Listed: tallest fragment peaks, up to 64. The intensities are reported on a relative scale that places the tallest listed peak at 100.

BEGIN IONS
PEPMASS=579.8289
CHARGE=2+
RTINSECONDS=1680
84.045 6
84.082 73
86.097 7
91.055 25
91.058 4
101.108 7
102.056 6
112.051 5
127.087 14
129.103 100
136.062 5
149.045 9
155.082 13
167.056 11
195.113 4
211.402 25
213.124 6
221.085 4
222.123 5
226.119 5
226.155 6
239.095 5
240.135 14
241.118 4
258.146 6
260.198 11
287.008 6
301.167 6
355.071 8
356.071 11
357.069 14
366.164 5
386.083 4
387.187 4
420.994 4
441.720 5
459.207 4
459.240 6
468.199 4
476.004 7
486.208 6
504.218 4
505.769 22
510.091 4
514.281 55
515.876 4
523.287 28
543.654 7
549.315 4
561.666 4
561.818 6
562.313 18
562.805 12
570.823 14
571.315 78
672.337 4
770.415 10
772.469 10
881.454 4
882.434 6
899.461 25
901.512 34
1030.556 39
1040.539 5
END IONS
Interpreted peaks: y2 +KL (260.198) | y6 (772.469) | y7 +E (901.512) | y8 +E (1030.556) | b2 +KE (258.146) | b3 +E (387.187) | b5 +ER (672.337) | b7 +LN (899.461) | b8++ +K (514.281) | b2-H2O (240.135) | b2-NH3 (241.118) | b7-H2O (881.454) | b7-NH3 (882.434) | b7-NH3++ (441.720) | b8-NH3++ (505.769) | a1 (101.108) | prec-H2O++ (570.823) | prec-NH3++ (571.315) | imm. E-H2O (84.045) | imm. K-NH3 (84.082) | imm. L/I (86.097) | imm. E (102.056)
Putative peptide: KEEERLNKL [99%]
Elemental formula: C49H87N15O17
Theoretical neutral mass: 1157.6404 Da
Precursor error: +2.4 ppm
Backbone bonds with an ion: 6 of 8
Protein match: Very-long-chain (3R)-3-hydroxyacyl-CoA dehydratase 3 (HACD3, Q9P035)
Position in protein: 123-131
Order taken from the database: E4-R5, L6-N7

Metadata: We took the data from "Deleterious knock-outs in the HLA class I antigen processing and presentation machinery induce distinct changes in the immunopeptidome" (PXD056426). Derived from Homo sapiens. Recorded for this sample: strain: HAP1; material: cultured cells; extract: HLA class I immunopeptides (W6/32 immunoprecipitation). No protease was used to prepare these peptides. MS/MS on Q Exactive HF, fragmentation by HCD.